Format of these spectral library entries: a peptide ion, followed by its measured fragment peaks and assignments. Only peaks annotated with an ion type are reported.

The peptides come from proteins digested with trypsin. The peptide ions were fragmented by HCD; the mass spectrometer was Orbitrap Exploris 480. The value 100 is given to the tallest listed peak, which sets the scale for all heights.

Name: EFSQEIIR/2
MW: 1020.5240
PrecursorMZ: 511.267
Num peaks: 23
120.08 92 immonium F
175.12 53 y1
198.09 11 int. SQ-H2O
207.11 6 int. FS-CO
216.10 17 int. SQ
235.11 5 int. FS
249.12 67 a2
258.11 5 int. QE
259.11 21 b2-H2O
271.17 10 y2-NH3
277.12 4 b2
288.20 36 y2
320.69 10 y5-H2O^2+
346.14 15 b3-H2O
364.70 7 y6-NH3^2+
401.28 40 y3
530.33 64 y4
603.23 8 b5-H2O
641.36 33 y5-NH3
658.38 32 y5
728.39 13 y6-NH3
745.42 100 y6
892.49 6 y7
Match confidence: near certain, 99%